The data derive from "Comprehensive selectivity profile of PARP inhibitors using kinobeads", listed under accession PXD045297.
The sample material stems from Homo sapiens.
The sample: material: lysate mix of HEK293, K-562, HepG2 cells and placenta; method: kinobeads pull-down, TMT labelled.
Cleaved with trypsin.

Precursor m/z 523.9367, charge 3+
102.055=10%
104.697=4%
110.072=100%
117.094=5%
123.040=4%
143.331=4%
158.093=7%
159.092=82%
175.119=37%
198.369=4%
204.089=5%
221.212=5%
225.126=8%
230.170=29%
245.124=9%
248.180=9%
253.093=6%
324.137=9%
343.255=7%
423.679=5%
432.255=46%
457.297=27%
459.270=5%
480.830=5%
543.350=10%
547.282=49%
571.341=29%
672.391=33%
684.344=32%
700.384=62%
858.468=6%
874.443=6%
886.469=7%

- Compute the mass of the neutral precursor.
  Evaluating 3 × (m/z − 1.00728) gives 1568.788 Da.

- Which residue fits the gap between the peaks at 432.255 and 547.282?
  The spacing comes out at 115.027. That corresponds to aspartate (D), residue mass 115.027.

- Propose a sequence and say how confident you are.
  (tmt)-INNEWHDAVSR
Probability correct: 0.99

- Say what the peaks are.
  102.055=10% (E immonium)
104.697=4% (?)
110.072=100% (H immonium)
117.094=5% (?)
123.040=4% (?)
143.331=4% (?)
158.093=7% (y1-NH3)
159.092=82% (W immonium)
175.119=37% (y1)
198.369=4% (?)
204.089=5% (?)
221.212=5% (?)
225.126=8% (?)
230.170=29% (cleaved tag)
245.124=9% (y2-NH3)
248.180=9% (?)
253.093=6% (int HD)
324.137=9% (?)
343.255=7% (b1)
423.679=5% (?)
432.255=46% (y4)
457.297=27% (b2)
459.270=5% (?)
480.830=5% (?)
543.350=10% (a3)
547.282=49% (y5)
571.341=29% (b3)
672.391=33% (a4)
684.344=32% (y6)
700.384=62% (b4)
858.468=6% (a5)
874.443=6% (?)
886.469=7% (b5)

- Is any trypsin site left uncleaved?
  None present.

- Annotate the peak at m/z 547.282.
  The ion at m/z 547.282 is y5, corresponding to the last 5 residues (DAVSR), charge 1+.

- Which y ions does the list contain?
  y1, y4, y5 and y6.